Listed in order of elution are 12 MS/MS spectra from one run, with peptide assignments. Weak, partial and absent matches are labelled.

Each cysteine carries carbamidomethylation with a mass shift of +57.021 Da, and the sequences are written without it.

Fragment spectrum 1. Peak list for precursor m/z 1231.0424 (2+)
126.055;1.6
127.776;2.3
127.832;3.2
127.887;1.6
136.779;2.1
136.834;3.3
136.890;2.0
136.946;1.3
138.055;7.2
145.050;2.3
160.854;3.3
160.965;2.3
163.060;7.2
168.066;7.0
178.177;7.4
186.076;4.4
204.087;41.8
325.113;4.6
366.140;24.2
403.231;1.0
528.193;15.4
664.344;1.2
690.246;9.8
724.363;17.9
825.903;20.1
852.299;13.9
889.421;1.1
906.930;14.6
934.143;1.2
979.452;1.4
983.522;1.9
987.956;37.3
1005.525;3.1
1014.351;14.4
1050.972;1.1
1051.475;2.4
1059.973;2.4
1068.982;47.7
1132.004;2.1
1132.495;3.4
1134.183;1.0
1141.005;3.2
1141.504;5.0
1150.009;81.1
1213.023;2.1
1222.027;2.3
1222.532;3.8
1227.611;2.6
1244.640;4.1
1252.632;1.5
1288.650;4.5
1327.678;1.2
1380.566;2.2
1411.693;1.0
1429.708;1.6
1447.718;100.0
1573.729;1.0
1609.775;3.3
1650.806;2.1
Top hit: FN(+1216.42)HTQTIQQK, probability 0.90
Chemical formula: C100H161N19O52
Bond coverage: 2 of 9
Neutral mass: 2460.070 Da
Fragment ions: {"HexNAc fragment oxonium": 138.055, "HexNAc-2H2O oxonium": 168.066, "HexNAc-H2O oxonium": 186.076, "HexNAc oxonium": 204.087, "HexHexNAc oxonium": 366.140, "y3": 403.231, "Hex2HexNAc oxonium": 528.193, "Y1++": 724.363, "Y2++": 825.903, "Y3++": 906.930, "y8": 983.522, "Y4++": 987.956, "Y5++": 1068.982, "Y0": 1244.640, "Y1": 1447.718, "Y2": 1650.806}

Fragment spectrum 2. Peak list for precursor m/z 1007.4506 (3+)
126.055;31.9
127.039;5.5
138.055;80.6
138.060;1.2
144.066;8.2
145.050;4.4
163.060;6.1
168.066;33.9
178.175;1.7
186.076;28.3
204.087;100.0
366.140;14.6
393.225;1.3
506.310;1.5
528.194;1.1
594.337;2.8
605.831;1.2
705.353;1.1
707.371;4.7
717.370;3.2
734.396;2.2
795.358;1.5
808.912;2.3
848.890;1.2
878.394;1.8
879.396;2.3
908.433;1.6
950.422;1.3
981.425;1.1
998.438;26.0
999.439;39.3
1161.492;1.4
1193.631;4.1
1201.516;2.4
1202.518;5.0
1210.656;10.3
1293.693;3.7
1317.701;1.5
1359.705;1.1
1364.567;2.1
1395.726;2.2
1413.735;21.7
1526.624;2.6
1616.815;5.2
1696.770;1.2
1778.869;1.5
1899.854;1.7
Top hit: VGVHINNTQTK with an N-glycan of about 1810 Da, composition not settled, probability 0.90
Neutral mass: 3019.330 Da
Fragment ions: {"HexNAc fragment oxonium": 138.055, "HexNAc fragment oxonium": 144.066, "HexNAc-2H2O oxonium": 168.066, "HexNAc-H2O oxonium": 186.076, "HexNAc oxonium": 204.087, "HexHexNAc oxonium": 366.140, "b4": 393.225, "b5": 506.310, "Hex2HexNAc oxonium": 528.194, "Y0++": 605.831, "y6": 705.353, "Y1++": 707.371, "b7-NH3": 717.370, "b7": 734.396, "Y2++": 808.912, "Y0": 1210.656, "Y1": 1413.735, "Y2": 1616.815, "Y3": 1778.869}

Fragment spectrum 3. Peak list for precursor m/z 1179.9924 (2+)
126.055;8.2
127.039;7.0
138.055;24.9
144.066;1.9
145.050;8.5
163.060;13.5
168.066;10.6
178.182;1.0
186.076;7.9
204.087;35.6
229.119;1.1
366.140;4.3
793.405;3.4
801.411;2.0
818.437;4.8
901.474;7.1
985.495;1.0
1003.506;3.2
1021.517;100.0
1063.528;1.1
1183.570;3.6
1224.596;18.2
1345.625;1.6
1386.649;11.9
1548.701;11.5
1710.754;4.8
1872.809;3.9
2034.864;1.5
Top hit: unknown
Neutral mass: 2357.970 Da

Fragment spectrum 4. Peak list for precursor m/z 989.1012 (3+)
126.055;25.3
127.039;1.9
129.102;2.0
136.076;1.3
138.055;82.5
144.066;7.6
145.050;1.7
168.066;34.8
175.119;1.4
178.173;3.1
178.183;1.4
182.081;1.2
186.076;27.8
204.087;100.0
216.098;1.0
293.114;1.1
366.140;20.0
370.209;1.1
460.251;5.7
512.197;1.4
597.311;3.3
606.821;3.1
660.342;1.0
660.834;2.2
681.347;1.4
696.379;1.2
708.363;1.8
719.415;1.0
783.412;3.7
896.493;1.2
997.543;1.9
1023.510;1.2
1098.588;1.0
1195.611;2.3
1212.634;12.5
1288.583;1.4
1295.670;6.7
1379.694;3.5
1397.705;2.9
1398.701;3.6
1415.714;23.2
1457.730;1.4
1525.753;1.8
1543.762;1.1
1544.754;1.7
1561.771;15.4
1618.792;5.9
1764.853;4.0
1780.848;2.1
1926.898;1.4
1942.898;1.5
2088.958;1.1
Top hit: NTTISVHPSTR with an N-glycan of about 1753 Da, composition not settled, probability 0.90
Neutral mass: 2964.282 Da
Fragment ions: {"HexNAc fragment oxonium": 138.055, "HexNAc fragment oxonium": 144.066, "HexNAc-2H2O oxonium": 168.066, "y1": 175.119, "HexNAc-H2O oxonium": 186.076, "HexNAc oxonium": 204.087, "b2": 216.098, "HexHexNAc oxonium": 366.140, "y4": 460.251, "HexHexNAcFuc oxonium": 512.197, "y5": 597.311, "Y0++": 606.821, "y6": 696.379, "Y1++": 708.363, "y7": 783.412, "y8": 896.493, "y9": 997.543, "y10": 1098.588, "Y0": 1212.634, "Y1": 1415.714, "Y1+Fuc": 1561.771, "Y2": 1618.792, "Y2+Fuc": 1764.853, "Y3": 1780.848, "Y4": 1942.898}

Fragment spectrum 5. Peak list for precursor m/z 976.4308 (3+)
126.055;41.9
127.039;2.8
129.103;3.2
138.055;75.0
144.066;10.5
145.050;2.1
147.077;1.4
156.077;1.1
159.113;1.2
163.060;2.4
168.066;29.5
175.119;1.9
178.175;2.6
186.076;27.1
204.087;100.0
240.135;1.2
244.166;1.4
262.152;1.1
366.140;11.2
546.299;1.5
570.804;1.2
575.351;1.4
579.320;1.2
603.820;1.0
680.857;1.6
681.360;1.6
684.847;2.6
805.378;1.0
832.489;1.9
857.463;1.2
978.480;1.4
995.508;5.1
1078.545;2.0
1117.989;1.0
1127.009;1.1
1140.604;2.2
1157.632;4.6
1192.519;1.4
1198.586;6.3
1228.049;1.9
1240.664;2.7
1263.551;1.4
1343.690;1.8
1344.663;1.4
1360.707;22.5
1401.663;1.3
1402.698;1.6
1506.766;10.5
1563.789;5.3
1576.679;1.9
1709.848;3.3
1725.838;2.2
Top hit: NPN(+1768.64)GTVTVISR at M+1, probability 0.90
Chemical formula: C116H196N20O66
Bond coverage: 4 of 10
Neutral mass: 2926.271 Da (M+1 peak)
Fragment ions: {"HexNAc fragment oxonium": 138.055, "HexNAc fragment oxonium": 144.066, "HexNAc-2H2O oxonium": 168.066, "y1": 175.119, "HexNAc-H2O oxonium": 186.076, "HexNAc oxonium": 204.087, "y2": 262.152, "HexHexNAc oxonium": 366.140, "y5": 575.351, "Y0++": 579.320, "Y1++": 680.857, "Y1++ isotope": 681.360, "y8": 832.489, "Y0": 1157.632, "Y1": 1360.707, "Y1+Fuc": 1506.766, "Y2": 1563.789, "Y2+Fuc": 1709.848, "Y3": 1725.838}

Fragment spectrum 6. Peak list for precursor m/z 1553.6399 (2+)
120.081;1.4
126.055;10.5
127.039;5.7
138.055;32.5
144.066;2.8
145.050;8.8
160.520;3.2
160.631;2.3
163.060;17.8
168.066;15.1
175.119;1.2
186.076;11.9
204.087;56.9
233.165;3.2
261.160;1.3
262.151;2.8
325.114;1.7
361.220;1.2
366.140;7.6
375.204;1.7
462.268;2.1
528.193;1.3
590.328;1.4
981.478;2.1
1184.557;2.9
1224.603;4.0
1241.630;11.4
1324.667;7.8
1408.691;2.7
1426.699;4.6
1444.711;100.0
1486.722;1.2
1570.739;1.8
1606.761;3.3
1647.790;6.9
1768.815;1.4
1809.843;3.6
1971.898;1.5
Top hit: FINYN(+1864.63)QTVSR, probability 0.90
Chemical formula: C125H200N18O72
Bond coverage: 7 of 9
Neutral mass: 3105.265 Da
Fragment ions: {"imm F": 120.081, "HexNAc fragment oxonium": 138.055, "HexNAc fragment oxonium": 144.066, "HexNAc-2H2O oxonium": 168.066, "y1": 175.119, "HexNAc-H2O oxonium": 186.076, "HexNAc oxonium": 204.087, "a2": 233.165, "b2": 261.160, "y2": 262.151, "y3": 361.220, "HexHexNAc oxonium": 366.140, "b3": 375.204, "y4": 462.268, "Hex2HexNAc oxonium": 528.193, "y5": 590.328, "y8": 981.478, "Y0": 1241.630, "Y1": 1444.711, "Y2": 1647.790, "Y3": 1809.843, "Y4": 1971.898}

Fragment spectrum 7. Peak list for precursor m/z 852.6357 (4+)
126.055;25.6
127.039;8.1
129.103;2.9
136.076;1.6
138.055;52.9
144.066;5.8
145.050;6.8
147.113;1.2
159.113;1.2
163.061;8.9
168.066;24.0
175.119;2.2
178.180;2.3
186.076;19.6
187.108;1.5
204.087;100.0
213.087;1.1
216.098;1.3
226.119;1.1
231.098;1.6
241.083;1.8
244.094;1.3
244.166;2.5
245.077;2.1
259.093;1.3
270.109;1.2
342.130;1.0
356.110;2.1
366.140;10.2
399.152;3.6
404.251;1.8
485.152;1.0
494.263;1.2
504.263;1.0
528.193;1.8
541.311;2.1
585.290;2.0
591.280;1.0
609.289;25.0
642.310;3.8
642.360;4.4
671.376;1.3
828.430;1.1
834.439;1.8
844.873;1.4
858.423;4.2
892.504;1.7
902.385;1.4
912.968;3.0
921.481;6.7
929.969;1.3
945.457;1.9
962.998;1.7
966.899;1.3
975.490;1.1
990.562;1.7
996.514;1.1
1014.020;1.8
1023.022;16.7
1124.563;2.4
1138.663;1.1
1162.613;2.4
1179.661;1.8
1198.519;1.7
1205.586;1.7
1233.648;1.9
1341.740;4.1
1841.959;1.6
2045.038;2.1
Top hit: SVAQNYSSITHLHSIGK carrying about 1566 Da of N-glycan of unsettled composition, probability 0.90
Neutral mass: 3406.514 Da
Fragment ions: {"y1-H2O": 129.103, "imm Y": 136.076, "HexNAc fragment oxonium": 138.055, "HexNAc fragment oxonium": 144.066, "y1": 147.113, "y3++": 159.113, "HexNAc-2H2O oxonium": 168.066, "HexNAc-H2O oxonium": 186.076, "b2": 187.108, "HexNAc oxonium": 204.087, "HexHexNAc oxonium": 366.140, "y4": 404.251, "Hex2HexNAc oxonium": 528.193, "y5": 541.311, "y15++": 828.430, "y8": 892.504, "Y0++": 921.481, "Y1++": 1023.022, "Y2++": 1124.563, "y11": 1179.661, "Y3++": 1205.586, "Y0": 1841.959, "Y1": 2045.038}

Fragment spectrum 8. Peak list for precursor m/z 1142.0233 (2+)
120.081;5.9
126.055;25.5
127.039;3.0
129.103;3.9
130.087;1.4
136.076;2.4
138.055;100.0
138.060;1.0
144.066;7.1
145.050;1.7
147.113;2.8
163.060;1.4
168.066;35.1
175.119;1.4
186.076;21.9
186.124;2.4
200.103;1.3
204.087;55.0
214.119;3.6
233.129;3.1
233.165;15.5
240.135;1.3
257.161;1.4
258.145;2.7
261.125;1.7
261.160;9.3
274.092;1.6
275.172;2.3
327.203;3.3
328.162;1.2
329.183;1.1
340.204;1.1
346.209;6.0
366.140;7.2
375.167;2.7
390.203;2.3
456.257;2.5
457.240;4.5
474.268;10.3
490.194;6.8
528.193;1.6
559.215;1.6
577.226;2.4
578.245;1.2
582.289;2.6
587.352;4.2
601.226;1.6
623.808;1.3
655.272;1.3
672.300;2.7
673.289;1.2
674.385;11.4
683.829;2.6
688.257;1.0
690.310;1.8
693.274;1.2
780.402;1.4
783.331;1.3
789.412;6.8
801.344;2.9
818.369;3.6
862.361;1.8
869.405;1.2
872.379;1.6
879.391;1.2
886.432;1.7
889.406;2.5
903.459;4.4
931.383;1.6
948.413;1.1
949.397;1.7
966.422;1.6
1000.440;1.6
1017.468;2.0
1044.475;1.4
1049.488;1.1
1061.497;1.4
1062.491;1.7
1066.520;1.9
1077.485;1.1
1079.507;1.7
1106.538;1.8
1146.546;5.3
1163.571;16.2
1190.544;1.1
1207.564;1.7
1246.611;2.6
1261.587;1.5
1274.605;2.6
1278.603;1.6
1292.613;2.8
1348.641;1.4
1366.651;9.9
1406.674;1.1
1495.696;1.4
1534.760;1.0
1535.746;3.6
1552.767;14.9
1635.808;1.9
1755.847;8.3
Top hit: FLEPYN(+730.26)DSIQAQK, probability 0.90
Chemical formula: C98H151N19O43
Bond coverage: 11 of 12
Neutral mass: 2282.032 Da
Fragment ions: {"imm F": 120.081, "y1-H2O": 129.103, "y1-NH3": 130.087, "imm Y": 136.076, "HexNAc fragment oxonium": 138.055, "HexNAc fragment oxonium": 144.066, "y1": 147.113, "HexNAc-2H2O oxonium": 168.066, "HexNAc-H2O oxonium": 186.076, "int(QA)": 200.103, "HexNAc oxonium": 204.087, "int(PY-CO)": 233.129, "a2": 233.165, "y2-H2O": 257.161, "y2-NH3": 258.145, "int(PY)": 261.125, "b2": 261.160, "y2": 275.172, "int(QAQ)": 328.162, "y3-NH3": 329.183, "y3": 346.209, "HexHexNAc oxonium": 366.140, "int(PYN)": 375.167, "b3": 390.203, "y4-H2O": 456.257, "y4-NH3": 457.240, "y4": 474.268, "int(PYND)": 490.194, "Hex2HexNAc oxonium": 528.193, "int(PYNDS)": 577.226, "y10++": 582.289, "y5": 587.352, "y6": 674.385, "int(PYNDSI)": 690.310, "y7": 789.412, "b7-NH3": 862.361, "b7": 879.391, "y8-NH3": 886.432, "y8": 903.459, "b8-H2O": 948.413, "b8-NH3": 949.397, "b8": 966.422, "y9-NH3": 1049.488, "b9-H2O": 1061.497, "b9-H2O isotope": 1062.491, "y9": 1066.520, "b9": 1079.507, "y10-NH3": 1146.546, "y10": 1163.571, "b10-NH3": 1190.544, "b10": 1207.564, "b11-NH3": 1261.587, "y11-H2O": 1274.605, "b11": 1278.603, "y11": 1292.613, "b12": 1406.674, "Y0": 1552.767, "Y1": 1755.847}

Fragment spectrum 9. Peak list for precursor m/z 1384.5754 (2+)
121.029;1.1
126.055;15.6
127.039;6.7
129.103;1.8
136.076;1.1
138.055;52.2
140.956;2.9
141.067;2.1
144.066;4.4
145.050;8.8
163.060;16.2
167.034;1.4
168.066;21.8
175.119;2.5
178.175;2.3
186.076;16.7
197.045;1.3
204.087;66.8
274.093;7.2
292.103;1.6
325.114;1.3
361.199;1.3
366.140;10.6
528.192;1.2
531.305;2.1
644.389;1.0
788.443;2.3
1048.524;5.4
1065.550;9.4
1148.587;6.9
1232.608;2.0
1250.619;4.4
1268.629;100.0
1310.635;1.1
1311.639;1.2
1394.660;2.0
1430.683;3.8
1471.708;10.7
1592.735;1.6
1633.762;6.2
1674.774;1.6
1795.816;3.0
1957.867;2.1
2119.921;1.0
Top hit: YNGSLGLWR plus an N-glycan near 1703 Da; its composition is open, probability 0.90
Neutral mass: 2767.136 Da
Fragment ions: {"imm Y": 136.076, "HexNAc fragment oxonium": 138.055, "HexNAc fragment oxonium": 144.066, "HexNAc-2H2O oxonium": 168.066, "y1": 175.119, "HexNAc-H2O oxonium": 186.076, "HexNAc oxonium": 204.087, "y2": 361.199, "HexHexNAc oxonium": 366.140, "Hex2HexNAc oxonium": 528.192, "y4": 531.305, "y5": 644.389, "y7": 788.443, "Y0": 1065.550, "Y1": 1268.629, "Y2": 1471.708, "Y3": 1633.762, "Y4": 1795.816, "Y5": 1957.867}

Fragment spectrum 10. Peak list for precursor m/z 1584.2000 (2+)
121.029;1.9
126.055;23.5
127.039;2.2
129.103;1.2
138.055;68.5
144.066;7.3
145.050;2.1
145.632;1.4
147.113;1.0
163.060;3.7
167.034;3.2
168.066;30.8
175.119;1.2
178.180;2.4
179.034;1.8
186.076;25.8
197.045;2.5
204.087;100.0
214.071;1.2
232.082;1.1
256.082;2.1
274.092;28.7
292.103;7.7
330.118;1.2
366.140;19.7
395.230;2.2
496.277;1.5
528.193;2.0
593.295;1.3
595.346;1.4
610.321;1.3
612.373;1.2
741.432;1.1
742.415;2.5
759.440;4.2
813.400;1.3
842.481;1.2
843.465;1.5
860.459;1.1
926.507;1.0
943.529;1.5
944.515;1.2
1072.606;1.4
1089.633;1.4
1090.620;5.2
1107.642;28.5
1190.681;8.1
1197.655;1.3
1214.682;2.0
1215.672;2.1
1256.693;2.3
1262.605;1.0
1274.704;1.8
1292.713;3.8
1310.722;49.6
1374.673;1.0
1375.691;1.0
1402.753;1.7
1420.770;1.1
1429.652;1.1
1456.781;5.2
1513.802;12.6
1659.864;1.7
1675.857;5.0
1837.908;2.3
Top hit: VLTLAN(+2059.73)FTTK, probability 0.90
Chemical formula: C130H215N17O72
Bond coverage: 4 of 9
Neutral mass: 3166.385 Da
Fragment ions: {"y1-H2O": 129.103, "HexNAc fragment oxonium": 138.055, "HexNAc fragment oxonium": 144.066, "y1": 147.113, "HexNAc-2H2O oxonium": 168.066, "HexNAc-H2O oxonium": 186.076, "HexNAc oxonium": 204.087, "NeuAc-H2O oxonium": 274.092, "NeuAc oxonium": 292.103, "HexHexNAc oxonium": 366.140, "y4": 496.277, "Hex2HexNAc oxonium": 528.193, "y5-NH3": 593.295, "b6-NH3": 595.346, "y5": 610.321, "b6": 612.373, "b7-H2O": 741.432, "b7-NH3": 742.415, "b7": 759.440, "b8-H2O": 842.481, "b8-NH3": 843.465, "b9-H2O": 943.529, "b9-NH3": 944.515, "Y0": 1107.642, "Y1": 1310.722, "Y1+Fuc": 1456.781, "Y2": 1513.802, "Y2+Fuc": 1659.864, "Y3": 1675.857, "Y4": 1837.908}

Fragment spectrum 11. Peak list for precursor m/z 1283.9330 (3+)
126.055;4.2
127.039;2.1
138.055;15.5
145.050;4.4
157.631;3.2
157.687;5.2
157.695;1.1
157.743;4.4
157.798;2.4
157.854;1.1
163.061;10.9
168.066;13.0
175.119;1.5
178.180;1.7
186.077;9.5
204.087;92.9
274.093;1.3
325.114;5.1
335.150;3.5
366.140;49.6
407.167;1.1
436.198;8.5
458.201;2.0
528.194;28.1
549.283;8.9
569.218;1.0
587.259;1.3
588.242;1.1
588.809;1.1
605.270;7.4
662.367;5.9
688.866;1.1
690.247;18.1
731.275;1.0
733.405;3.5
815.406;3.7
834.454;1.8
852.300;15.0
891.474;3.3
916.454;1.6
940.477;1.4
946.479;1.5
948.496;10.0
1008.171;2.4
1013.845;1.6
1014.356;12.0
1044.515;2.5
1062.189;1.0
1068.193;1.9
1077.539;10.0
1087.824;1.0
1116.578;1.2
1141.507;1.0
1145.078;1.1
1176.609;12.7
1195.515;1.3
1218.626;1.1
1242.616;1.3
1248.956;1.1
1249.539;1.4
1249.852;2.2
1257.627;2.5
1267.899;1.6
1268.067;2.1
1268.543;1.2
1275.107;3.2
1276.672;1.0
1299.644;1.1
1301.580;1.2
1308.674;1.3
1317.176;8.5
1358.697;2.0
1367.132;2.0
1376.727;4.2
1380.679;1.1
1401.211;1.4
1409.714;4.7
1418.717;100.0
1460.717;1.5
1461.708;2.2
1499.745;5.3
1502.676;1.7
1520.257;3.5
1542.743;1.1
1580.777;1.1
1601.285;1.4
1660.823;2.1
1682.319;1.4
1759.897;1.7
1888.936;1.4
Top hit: GSQGQFPLTQN(+1216.42)VTVVEGGTAILTCR, probability 0.90
Chemical formula: C158H261N35O73S
Bond coverage: 17 of 24
Neutral mass: 3848.777 Da
Fragment ions: {"HexNAc fragment oxonium": 138.055, "HexNAc-2H2O oxonium": 168.066, "y1": 175.119, "HexNAc-H2O oxonium": 186.077, "HexNAc oxonium": 204.087, "y2": 335.150, "HexHexNAc oxonium": 366.140, "y3": 436.198, "b5": 458.201, "Hex2HexNAc oxonium": 528.194, "y4": 549.283, "b6-H2O": 587.259, "b6-NH3": 588.242, "y11++": 588.809, "b6": 605.270, "y5": 662.367, "y13++": 688.866, "y6": 733.405, "b8": 815.406, "y7": 834.454, "y8": 891.474, "b9": 916.454, "y9": 948.496, "Y2+++": 1013.845, "b10": 1044.515, "y10": 1077.539, "y11": 1176.609, "b12": 1257.627, "Y0++": 1317.176, "y13": 1376.727, "Y1++": 1418.717, "Y2++": 1520.257, "Y3++": 1601.285, "Y4++": 1682.319}

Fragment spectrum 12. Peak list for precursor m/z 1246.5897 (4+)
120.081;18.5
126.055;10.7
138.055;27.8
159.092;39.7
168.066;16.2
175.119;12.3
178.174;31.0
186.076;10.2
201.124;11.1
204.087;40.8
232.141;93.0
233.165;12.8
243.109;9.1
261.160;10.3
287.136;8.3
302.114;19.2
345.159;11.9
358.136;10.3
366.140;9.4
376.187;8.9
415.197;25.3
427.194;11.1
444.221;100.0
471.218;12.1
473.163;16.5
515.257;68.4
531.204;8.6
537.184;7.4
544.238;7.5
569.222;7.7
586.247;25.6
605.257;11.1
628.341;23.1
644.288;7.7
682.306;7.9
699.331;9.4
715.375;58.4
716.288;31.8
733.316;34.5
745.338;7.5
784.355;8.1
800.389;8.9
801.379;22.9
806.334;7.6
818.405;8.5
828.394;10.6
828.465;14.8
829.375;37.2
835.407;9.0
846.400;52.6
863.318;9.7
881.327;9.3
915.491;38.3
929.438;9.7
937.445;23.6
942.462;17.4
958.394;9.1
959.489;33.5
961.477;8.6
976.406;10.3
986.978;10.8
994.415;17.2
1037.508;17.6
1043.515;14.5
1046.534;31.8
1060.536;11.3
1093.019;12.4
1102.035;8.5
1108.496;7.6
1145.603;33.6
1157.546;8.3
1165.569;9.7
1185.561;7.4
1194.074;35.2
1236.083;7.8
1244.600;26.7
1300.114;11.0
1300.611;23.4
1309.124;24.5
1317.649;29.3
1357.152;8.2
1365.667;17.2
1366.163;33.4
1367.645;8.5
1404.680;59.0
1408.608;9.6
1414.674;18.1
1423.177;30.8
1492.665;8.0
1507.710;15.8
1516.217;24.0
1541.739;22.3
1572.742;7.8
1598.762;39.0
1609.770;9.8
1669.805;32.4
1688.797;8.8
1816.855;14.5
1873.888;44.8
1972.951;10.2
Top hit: no reliable match
Neutral mass: 4982.330 Da

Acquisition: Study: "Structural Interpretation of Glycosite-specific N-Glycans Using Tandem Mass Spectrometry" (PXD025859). The study develops StrucGP, an algorithm for interpreting site-specific N-glycan structures on intact glycopeptides from tandem mass spectra. Intact glycopeptides from mouse brain, Drosophila cells and a mixture of four standard glycoproteins were analysed, using different combinations of desalting and enrichment columns and exoglycosidase digestions (sialidase, fucosidase, hexosaminidase, galactosidase) to validate the structure assignments. Experimental condition: organism: Mus musculus; material: brain; treatment: untreated; extract: MAX glycopeptide enrichment. Proteins were proteolysed with trypsin. Peptides were fragmented with HCD and the spectra were recorded on Orbitrap Fusion Lumos.